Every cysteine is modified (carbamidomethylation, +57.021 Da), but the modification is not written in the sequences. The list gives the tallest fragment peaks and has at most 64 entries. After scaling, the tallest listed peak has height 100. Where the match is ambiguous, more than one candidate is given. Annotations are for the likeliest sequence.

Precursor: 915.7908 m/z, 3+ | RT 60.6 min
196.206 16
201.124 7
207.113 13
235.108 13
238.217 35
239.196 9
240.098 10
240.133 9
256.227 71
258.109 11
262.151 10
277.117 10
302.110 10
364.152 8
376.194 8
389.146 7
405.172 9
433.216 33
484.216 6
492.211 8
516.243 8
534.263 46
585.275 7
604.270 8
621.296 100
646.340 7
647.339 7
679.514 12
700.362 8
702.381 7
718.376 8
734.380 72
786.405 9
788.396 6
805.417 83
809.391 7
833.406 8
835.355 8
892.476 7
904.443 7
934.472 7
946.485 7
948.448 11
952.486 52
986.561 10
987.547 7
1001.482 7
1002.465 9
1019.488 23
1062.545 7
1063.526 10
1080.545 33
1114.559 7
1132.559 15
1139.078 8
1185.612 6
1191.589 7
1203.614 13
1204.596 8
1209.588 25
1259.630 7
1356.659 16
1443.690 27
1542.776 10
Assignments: 262.15 y_2 +SR; 376.19 y_3 +N; 433.22 y_4 +G; 534.26 y_5 +T; 621.30 y_6 +S; 734.38 y_7 +L; 805.42 y_8 +A; 952.49 y_9 +F; 1080.55 y_10 +Q; 1209.59 y_11 +E; 1356.66 y_12 +F; 1443.69 y_13 +S; 786.41 y_22(3+); 389.15 b_3 +WDS; 948.45 b_8; 1019.49 b_9 +A; 1132.56 b_10 +L; 1203.61 b_11 +A; 604.27 y_6-NH3; 788.40 y_8-NH3; 934.47 y_9-H2O; 1063.53 y_10-NH3; 484.22 b_4-H2O; 1001.48 b_9-H2O; 1114.56 b_10-H2O; 201.12 internal SL; 207.11 internal SF-CO; 235.11 internal SF; 240.10 internal EQ-H2O; 258.11 internal EQ; 277.12 internal EF; 364.15 internal SFE; 492.21 internal SFEQ
Call: WDSLGEFLALAVSFEQFALSTGNSR [high]
Modified residues: none
Calculated mass: 2744.3446 Da
Precursor mass error: +2.2 ppm
Bond coverage: 17 of 24
Source protein: Isocitrate dehydrogenase [NADP] (icd, Q0RKL6)
Position in protein: 599-623
Organism: Frankia alni
Neutral mass: 2744.351 Da
Residues the ladder does not order: W1-S3, L4-L8, S24-R25

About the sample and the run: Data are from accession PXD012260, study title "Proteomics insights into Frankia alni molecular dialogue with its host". The sample was obtained from Frankia alni ACN14a. Recorded for this sample: strain: ACN14a. The protease used was trypsin. Acquired on Q Exactive.